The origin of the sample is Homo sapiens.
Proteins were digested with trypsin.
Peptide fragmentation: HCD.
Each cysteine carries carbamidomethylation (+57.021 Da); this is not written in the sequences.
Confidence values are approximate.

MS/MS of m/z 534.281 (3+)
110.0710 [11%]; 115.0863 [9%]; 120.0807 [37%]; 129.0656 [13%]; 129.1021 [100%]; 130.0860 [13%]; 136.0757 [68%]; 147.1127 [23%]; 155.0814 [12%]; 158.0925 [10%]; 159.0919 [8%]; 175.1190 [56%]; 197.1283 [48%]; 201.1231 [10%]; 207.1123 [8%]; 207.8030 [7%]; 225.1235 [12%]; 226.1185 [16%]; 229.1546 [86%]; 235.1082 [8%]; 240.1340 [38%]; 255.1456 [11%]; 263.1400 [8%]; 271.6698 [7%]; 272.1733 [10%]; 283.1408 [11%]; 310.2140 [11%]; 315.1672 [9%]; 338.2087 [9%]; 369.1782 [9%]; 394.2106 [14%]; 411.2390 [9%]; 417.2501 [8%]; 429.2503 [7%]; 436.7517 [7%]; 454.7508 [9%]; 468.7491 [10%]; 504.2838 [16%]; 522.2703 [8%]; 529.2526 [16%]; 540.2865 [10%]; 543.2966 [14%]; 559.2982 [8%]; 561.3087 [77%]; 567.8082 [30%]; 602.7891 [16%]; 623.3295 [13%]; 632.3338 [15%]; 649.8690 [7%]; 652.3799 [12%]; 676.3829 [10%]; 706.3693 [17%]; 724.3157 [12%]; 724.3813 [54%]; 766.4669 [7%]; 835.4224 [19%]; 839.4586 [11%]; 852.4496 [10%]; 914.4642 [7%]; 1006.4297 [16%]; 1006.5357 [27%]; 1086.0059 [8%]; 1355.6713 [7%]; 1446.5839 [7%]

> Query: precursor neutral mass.
1599.821 Da [(m/z − 1.00728) × 3].

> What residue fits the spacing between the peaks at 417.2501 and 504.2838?
The spacing of 87.0337 matches serine (S), whose residue mass is 87.0320.

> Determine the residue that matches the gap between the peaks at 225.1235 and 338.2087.
The spacing of 113.0852 matches leucine or isoleucine (L/I), whose residue mass is 113.0841.

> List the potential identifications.
1) (-17.03)-QLIEKGPQYGSLER (confident, 99%)

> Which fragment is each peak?
| m/z | ion |
|---|---|
| 136.0757 | immonium Y |
| 158.0925 | y1-NH3 |
| 175.1190 | y1 |
| 197.1283 | a2 |
| 207.1123 | b2-H2O |
| 225.1235 | b2 |
| 283.1408 | int GPQ |
| 310.2140 | a3 |
| 315.1672 | int EKG |
| 338.2087 | b3 |
| 411.2390 | int KGPQ |
| 417.2501 | y3 |
| 504.2838 | y4 |
| 540.2865 | b10-H2O(2+) |
| 543.2966 | y5-H2O |
| 559.2982 | y10-NH3(2+) |
| 561.3087 | y5 |
| 567.8082 | y10(2+) |
| 623.3295 | y11-H2O(2+) |
| 632.3338 | y11(2+) |
| 652.3799 | b6 |
| 706.3693 | y6-H2O |
| 724.3813 | y6 |